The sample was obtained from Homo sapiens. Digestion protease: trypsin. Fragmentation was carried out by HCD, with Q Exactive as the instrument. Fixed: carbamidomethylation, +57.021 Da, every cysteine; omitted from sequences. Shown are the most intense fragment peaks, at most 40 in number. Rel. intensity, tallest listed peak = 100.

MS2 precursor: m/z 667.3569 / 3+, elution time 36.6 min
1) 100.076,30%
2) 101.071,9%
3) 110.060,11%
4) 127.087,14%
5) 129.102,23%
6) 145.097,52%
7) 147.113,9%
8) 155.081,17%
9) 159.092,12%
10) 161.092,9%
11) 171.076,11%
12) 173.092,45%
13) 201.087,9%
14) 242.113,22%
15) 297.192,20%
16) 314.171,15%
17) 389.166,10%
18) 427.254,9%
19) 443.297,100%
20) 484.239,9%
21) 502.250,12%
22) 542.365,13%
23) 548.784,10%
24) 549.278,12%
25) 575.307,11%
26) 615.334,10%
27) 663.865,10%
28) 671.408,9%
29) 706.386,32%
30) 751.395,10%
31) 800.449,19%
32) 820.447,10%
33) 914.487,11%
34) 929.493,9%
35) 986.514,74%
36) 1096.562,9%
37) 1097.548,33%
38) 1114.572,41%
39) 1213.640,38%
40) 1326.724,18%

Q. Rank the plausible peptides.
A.
- ATSTAELLVQGEEEVPAKK (almost certain, 99%)

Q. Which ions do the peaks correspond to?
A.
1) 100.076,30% [?]
2) 101.071,9% [Q immonium]
3) 110.060,11% [?]
4) 127.087,14% [?]
5) 129.102,23% [y1-H2O+]
6) 145.097,52% [a2+]
7) 147.113,9% [y1+]
8) 155.081,17% [b2-H2O+]
9) 159.092,12% [?]
10) 161.092,9% [?]
11) 171.076,11% [?]
12) 173.092,45% [b2+]
13) 201.087,9% [AE internal]
14) 242.113,22% [b3-H2O+]
15) 297.192,20% [PAK internal]
16) 314.171,15% [AEL internal]
17) 389.166,10% [STAE internal]
18) 427.254,9% [AELL internal]
19) 443.297,100% [y4+]
20) 484.239,9% [?]
21) 502.250,12% [?]
22) 542.365,13% [y5+]
23) 548.784,10% [y10-H2O++]
24) 549.278,12% [y10-NH3++]
25) 575.307,11% [?]
26) 615.334,10% [?]
27) 663.865,10% [y12++]
28) 671.408,9% [y6+]
29) 706.386,32% [?]
30) 751.395,10% [?]
31) 800.449,19% [y7+]
32) 820.447,10% [y15++]
33) 914.487,11% [y17++]
34) 929.493,9% [y8+]
35) 986.514,74% [y9+]
36) 1096.562,9% [y10-H2O+]
37) 1097.548,33% [y10-NH3+]
38) 1114.572,41% [y10+]
39) 1213.640,38% [y11+]
40) 1326.724,18% [y12+]

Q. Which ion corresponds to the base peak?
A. For m/z 443.297, the assignment is y4+: the last 4 residues (PAKK), charge 1+.

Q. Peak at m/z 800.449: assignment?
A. m/z 800.449 is labelled y7+, which refers to the last 7 residues (EEVPAKK), charge 1+.

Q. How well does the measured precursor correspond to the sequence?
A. theoretical_mz=667.3564; error=+0.8 ppm.

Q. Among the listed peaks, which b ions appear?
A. b2.